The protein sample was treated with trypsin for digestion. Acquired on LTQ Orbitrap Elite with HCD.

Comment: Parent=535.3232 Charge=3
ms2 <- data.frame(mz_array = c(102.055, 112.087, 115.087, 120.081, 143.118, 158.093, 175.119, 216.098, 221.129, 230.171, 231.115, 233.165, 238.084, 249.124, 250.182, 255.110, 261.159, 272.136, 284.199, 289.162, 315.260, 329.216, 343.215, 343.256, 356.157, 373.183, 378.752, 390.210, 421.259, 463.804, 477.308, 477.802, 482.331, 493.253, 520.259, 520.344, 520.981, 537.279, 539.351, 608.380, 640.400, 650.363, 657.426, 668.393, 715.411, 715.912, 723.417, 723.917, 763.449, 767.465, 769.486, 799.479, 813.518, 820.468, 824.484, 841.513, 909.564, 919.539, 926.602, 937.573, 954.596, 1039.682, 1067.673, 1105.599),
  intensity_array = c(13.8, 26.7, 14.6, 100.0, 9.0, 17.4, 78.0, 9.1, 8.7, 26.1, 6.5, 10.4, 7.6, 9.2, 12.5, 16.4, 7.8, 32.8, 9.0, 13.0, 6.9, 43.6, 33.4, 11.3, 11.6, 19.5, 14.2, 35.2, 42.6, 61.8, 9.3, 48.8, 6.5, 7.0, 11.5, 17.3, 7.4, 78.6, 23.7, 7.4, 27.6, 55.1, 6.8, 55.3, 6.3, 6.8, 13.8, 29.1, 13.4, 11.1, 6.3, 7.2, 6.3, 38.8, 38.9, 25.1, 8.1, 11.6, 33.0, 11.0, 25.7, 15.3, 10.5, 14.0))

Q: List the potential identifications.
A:
1) [TMT6plex]-LRGEVGLLFTNR: 99%

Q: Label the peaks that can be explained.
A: 120.081 -> imm(F), 537.279 -> y4, 175.119 -> y1, 668.393 -> b4-NH3, 650.363 -> y5, 477.802 -> b7(2+), 421.259 -> b6(2+), 824.484 -> b6-NH3, 820.468 -> y7, 390.210 -> y3, 343.215 -> b4(2+), 926.602 -> a7, 272.136 -> y2-NH3, 112.087 -> imm(R-NH3), 230.171 -> tag ion, 954.596 -> b7, 841.513 -> b6, 539.351 -> b3-NH3, 373.183 -> y3-NH3, 158.093 -> y1-NH3, 1039.682 -> a8, 1105.599 -> y10, 102.055 -> imm(E), 763.449 -> y6, 289.162 -> y2, 250.182 -> b2(2+), 919.539 -> y8, 343.256 -> b1, 767.465 -> b5-NH3, 937.573 -> b7-NH3, 1067.673 -> b8, 233.165 -> int(LF-CO), 249.124 -> int(FT), 216.098 -> int(TN), 284.199 -> int(GLL), 221.129 -> int(FT-CO), 261.159 -> int(LF), 315.260 -> a1, 482.331 -> b2-NH3, 231.115 -> int(FT-H2O), 813.518 -> a6